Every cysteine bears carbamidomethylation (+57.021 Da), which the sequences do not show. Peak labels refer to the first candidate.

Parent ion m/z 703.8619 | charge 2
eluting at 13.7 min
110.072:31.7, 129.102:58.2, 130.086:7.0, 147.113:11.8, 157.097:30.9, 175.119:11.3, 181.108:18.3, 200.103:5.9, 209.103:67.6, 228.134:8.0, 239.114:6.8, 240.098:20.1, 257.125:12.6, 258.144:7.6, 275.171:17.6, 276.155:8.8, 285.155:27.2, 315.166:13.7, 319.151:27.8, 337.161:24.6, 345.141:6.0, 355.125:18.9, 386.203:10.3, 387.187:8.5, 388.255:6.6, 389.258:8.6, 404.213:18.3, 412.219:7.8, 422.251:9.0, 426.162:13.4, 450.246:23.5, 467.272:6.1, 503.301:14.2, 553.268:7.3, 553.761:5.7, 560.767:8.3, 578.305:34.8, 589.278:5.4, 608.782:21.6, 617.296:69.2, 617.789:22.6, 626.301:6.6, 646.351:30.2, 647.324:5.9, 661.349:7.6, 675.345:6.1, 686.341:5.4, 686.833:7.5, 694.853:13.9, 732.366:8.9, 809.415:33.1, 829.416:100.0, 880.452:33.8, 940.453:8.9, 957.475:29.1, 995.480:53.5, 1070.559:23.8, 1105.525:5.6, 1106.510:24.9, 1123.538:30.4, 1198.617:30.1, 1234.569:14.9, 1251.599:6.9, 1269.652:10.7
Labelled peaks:
- b2, 209.103
- b5, 578.305
- immonium H, 110.072
- y12, 1198.617
- y10, 957.475
- b3-H2O, 319.151
- b3, 337.161
- y11, 1070.559
- b4, 450.246
- a2, 181.108
- precursor-H2O 2+, 694.853
- y1, 175.119
- y13, 1269.652
- a4, 422.251
- y10-NH3, 940.453
Possible peptides:
1. HAQIQPGPGSTSAR - high
Modified residues: none | Molecular formula: C58H95N21O20 | Error: +2.1 ppm | Matched intensity: 29% | From protein: Large ribosomal subunit protein mL43 (A0A0F7SJ17) | Position in protein: 132-145 | Organism: Phaffia rhodozyma | Precursor neutral mass: 1405.709 Da

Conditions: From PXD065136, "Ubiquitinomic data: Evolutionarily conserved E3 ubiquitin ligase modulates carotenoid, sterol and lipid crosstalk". In terms of species, the sample is from Phaffia rhodozyma. Experimental condition: strain: CBS 6938; material: cells; time: 12 h culture; extract: K-ε-GG ubiquitin remnant peptide enrichment. The digest was prepared with trypsin. These are HCD spectra acquired on Q Exactive HF-X.